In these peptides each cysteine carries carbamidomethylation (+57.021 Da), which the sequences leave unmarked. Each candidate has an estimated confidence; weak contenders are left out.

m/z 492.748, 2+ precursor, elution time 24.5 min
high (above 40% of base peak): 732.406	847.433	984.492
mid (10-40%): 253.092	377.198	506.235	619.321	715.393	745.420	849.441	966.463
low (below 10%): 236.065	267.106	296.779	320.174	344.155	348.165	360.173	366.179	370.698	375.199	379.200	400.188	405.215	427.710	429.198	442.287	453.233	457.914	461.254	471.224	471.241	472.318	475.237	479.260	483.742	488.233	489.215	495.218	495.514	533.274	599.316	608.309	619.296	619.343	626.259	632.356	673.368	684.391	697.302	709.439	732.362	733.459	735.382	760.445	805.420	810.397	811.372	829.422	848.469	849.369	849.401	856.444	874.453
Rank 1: HDLIEMAR
Confidence: 0.99
PTMs: none | Formula: C41H69N13O13S | Theoretical neutral mass: 983.4859 Da | Cleavages seen: 6 of 7 | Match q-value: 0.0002 | Taxon: Caulobacter vibrioides | Order not fixed by the main ion series: M6-A7
Peak labels: 377.198 y3 | 506.235 y4 | 619.321 y5 | 732.406 y6 | 847.433 y7 | 253.092 b2 | 366.179 b3 | 479.260 b4 | 608.309 b5 | 810.397 b7 | 360.173 y3-17 | 488.233 y4-18 | 489.215 y4-17 | 715.393 y6-17 | 829.422 y7-18 | 348.165 b3-18 | 461.254 b4-18 | 483.742 parent-18^2+ | 984.492 parent | 471.241 internal DLIE

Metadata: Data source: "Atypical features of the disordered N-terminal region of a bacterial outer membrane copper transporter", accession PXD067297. Organism of origin: Caulobacter vibrioides NA1000. Sample details: strain: NA1000; medium: PYE. Digestion: trypsin. Run on timsTOF Pro.